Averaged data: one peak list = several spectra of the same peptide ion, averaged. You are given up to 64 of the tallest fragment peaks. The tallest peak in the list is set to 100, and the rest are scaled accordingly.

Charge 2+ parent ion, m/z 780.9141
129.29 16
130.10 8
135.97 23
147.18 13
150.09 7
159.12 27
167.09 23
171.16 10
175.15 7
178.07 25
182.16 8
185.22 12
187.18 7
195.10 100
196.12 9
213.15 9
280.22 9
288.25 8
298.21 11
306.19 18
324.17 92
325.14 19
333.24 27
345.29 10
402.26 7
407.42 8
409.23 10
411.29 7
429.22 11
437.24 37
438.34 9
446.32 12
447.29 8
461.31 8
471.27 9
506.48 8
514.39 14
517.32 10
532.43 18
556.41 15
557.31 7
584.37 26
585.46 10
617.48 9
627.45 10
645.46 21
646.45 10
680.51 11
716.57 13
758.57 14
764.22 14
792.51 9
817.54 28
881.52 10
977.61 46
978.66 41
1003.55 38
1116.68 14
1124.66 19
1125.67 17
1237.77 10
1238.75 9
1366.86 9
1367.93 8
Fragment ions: 147.18 [y1 +K], 333.24 [y2 +W], 446.32 [y3 +L], 517.32 [y4 +A], 680.51 [y5 +Y], 977.61 [y8 +PTV], 1124.66 [y9 +F], 1237.77 [y10 +L], 1366.86 [y11 +E], 195.10 [b2 +GH], 324.17 [b3 +E], 437.24 [b4 +L], 584.37 [b5 +F], 881.52 [b8 +PTV], 429.22 [y3-NH3], 306.19 [b3-H2O], 167.09 [a2], 409.23 [a4], 556.41 [a5], 135.97 [imm Y], 159.12 [imm W], 438.34 [b4 M+1], 585.46 [b5 M+1], 1125.67 [y9 M+1], 1238.75 [y10 M+1], 1367.93 [y11 M+1]
Top candidate: GHELFPTVYALWK (confident, 99%)
PTMs: none
Matched intensity: 55%
Order taken from the database: G1-H2, P6-V8

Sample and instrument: Sample source (organism): Zea mays. The peptide ions were fragmented by HCD. The fragment scans are low resolution (about ±0.5 m/z).